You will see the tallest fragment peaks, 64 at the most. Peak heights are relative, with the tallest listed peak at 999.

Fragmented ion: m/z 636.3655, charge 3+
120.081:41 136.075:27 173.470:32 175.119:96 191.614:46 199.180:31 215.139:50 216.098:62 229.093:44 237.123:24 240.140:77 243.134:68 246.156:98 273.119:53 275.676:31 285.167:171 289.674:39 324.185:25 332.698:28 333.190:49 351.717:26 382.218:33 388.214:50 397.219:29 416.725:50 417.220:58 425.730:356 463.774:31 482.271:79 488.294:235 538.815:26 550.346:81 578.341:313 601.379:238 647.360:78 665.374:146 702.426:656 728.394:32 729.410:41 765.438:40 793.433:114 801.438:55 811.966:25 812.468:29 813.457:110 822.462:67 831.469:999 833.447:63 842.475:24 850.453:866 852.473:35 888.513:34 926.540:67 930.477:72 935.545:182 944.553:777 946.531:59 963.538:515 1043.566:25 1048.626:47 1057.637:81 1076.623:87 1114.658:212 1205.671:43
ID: RQPPVSQGLLETLK(+114.04)AR
Certainty: 99%
Competing matches: none close
Chemical formula: C82H143N27O25
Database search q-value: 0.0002
From protein: Sulfate anion transporter 1 (Slc26a1, P58735)
Organism: Mus musculus
Matched peaks: 175.119: y1 | 191.614: b3++ | 215.139: int(TL) | 216.098: int(SQ) | 240.140: b4++ | 243.134: int(LE) | 246.156: y2 | 273.119: int(SQG) | 285.167: b2 | 289.674: b5++ | 324.185: b6-H2O++ | 333.190: b6++ | 351.717: y5++ | 382.218: b3 | 388.214: b7-H2O++ | 397.219: b7++ | 416.725: b8-H2O++ | 417.220: b8-NH3++ | 425.730: b8++ | 463.774: y7-H2O++ | 482.271: b9++ | 488.294: y3 | 538.815: b10++ | 550.346: a5 | 578.341: b5 | 601.379: y4 | 647.360: b6-H2O | 665.374: b6 | 702.426: y5 | 765.438: a7 | 793.433: b7 | 811.966: y14++ | 812.468: y14++ isotope | 813.457: y6-H2O | 822.462: b14-H2O++ | 831.469: y6 | 850.453: b8 | 926.540: y7-H2O | 935.545: a9 | 944.553: y7 | 963.538: b9 | 1048.626: a10 | 1057.637: y8 | 1076.623: b10 | 1114.658: y9 | 1205.671: b11

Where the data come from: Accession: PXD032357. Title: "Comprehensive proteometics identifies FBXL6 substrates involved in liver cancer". Biological source: Mus musculus. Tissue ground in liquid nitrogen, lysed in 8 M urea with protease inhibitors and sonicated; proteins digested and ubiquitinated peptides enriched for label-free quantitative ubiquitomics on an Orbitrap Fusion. Sample conditions: material: liver tissue; health: tumour-adjacent tissue. Proteolytic enzyme: trypsin. Spectra were recorded on Orbitrap Fusion using HCD fragmentation.